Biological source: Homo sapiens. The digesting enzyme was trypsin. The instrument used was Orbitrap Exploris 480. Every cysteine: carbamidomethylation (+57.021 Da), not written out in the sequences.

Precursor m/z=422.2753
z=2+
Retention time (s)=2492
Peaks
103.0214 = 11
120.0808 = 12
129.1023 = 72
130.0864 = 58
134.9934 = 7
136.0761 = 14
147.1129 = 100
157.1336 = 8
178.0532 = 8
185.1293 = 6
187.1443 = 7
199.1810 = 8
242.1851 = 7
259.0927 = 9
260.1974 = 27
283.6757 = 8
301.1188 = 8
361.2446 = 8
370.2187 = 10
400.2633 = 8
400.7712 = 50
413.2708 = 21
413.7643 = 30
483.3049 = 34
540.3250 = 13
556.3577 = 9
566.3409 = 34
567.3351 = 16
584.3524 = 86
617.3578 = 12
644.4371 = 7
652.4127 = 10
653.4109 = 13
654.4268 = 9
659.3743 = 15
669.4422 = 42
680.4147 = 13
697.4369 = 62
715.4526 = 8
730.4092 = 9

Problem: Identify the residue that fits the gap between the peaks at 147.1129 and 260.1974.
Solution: The match is leucine or isoleucine (L/I): gap 113.0845, residue mass 113.0841.

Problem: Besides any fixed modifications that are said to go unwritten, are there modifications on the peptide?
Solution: Yes, it bears carbamylation on the N-terminus.

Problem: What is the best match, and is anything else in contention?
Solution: [+43.0058]-RGILTLK
Confidence: high, 85%
Next best: other [very low, 15%]

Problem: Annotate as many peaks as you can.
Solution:
* 129.10 = y1-H2O
* 130.09 = y1-NH3
* 147.11 = y1
* 242.19 = y2-H2O
* 260.20 = y2
* 283.68 = b5-H2O 2+
* 361.24 = y3
* 370.22 = b3
* 413.27 = precursor-H2O 2+
* 413.76 = precursor-NH3 2+
* 483.30 = b4
* 556.36 = a5
* 566.34 = b5-H2O
* 584.35 = b5
* 644.44 = y6
* 669.44 = a6
* 680.41 = b6-NH3
* 697.44 = b6

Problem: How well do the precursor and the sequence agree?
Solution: The calculated m/z comes out at 422.2742, for an error of +2.7 ppm.

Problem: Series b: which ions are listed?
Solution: b3, b4, b5 and b6.

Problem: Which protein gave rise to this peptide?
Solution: Actin, cytoplasmic 2 (ACTG1, P63261), residues 62 to 68; number of other genes with the same peptide: 9.

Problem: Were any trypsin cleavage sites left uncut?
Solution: Total missed: 1 (after R1).